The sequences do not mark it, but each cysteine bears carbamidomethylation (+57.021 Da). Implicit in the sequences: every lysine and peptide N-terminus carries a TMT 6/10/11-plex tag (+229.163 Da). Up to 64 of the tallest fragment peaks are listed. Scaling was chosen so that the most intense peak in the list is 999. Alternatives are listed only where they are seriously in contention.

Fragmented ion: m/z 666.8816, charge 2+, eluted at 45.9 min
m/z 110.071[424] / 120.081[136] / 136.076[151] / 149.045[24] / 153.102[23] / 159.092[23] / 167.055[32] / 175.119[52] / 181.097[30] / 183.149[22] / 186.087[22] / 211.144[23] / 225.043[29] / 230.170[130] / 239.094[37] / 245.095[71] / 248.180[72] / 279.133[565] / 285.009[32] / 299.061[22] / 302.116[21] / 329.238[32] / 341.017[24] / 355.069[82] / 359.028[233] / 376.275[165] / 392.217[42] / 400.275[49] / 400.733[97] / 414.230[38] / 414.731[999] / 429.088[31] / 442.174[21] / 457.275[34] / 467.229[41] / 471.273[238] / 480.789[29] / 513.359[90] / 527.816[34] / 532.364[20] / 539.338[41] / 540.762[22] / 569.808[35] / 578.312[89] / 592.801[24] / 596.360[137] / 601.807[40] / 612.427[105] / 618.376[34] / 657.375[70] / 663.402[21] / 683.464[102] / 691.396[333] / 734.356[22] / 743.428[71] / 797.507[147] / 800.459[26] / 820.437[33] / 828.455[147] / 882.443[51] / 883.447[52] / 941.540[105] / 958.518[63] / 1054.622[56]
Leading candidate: QGYIHLLPY
Chance of being right: 90%
Could also be: -
Elemental formula: C62[13C]4H98N13[15N]O15 | Theoretical neutral mass: 1331.7441 Da | Error: +3.4 ppm | Intensity explained: 56% | Backbone bonds with an ion: 5 of 8 | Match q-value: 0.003 | Residues whose order the peaks leave open: Q1-Y3, P8-Y9
Peak annotations: 279.133 y2; 392.217 y3; 578.312 b3; 691.396 b4; 828.455 b5; 414.731 b5++; 941.540 b6; 471.273 b6++; 1054.622 b7; 527.816 b7++; 663.402 a4; 800.459 a5; 183.149 LP-CO internal; 211.144 LP internal; 110.071 immonium H; 136.076 immonium Y; 230.170 whole tag

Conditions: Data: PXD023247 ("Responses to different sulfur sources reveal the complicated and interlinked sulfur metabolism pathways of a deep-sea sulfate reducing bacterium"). The biological material was derived from Oceanidesulfovibrio marinus. The sample: run type: fraction series; strain: CS1; material: cells. Digested with trypsin. Instrument and fragmentation method: Q Exactive Plus, HCD.